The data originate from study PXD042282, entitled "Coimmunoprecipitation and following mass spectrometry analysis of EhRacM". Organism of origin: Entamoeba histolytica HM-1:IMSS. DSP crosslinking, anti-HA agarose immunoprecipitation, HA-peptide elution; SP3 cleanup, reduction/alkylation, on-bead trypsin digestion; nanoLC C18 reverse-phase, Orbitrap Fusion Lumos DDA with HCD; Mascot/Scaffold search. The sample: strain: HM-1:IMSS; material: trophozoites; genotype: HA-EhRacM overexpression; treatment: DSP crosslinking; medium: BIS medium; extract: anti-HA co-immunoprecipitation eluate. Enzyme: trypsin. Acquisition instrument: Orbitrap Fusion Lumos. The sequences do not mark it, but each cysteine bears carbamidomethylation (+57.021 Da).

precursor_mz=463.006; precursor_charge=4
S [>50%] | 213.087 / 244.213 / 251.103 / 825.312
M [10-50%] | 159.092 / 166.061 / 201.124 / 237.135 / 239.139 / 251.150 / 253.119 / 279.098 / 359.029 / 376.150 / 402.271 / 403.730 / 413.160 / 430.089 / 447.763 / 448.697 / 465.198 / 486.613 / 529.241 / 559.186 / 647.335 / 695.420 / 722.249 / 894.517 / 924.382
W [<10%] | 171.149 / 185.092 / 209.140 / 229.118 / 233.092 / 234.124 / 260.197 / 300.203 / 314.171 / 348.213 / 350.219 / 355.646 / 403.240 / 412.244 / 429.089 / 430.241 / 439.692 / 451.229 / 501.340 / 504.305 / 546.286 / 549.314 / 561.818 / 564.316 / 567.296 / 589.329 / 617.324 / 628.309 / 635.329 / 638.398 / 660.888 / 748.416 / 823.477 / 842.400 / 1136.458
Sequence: DYIHVVDLAQGHVAALK (99%)
Calculated monoisotopic mass: 1847.9894 Da; Bonds covered: 13 of 16; From protein: UDP-glucose 4-epimerase (EHI_192050, C4M746); Species: Entamoeba histolytica; Observed mass: 1847.995 Da
Peak annotations:
y2: 260.197
y4: 402.271
y5: 501.340
y6: 638.398
y7: 695.420
y7++: 348.213
y8: 823.477
y8++: 412.244
y9: 894.517
y9++: 447.763
y10++: 504.305
y11++: 561.818
y13++: 660.888
y14+++: 486.613
b2: 279.098
b4: 529.241
b5: 628.309
b7: 842.400
y8-NH3++: 403.730
a2: 251.103
internal VVD: 314.171
internal IHV: 350.219
internal HVVD: 451.229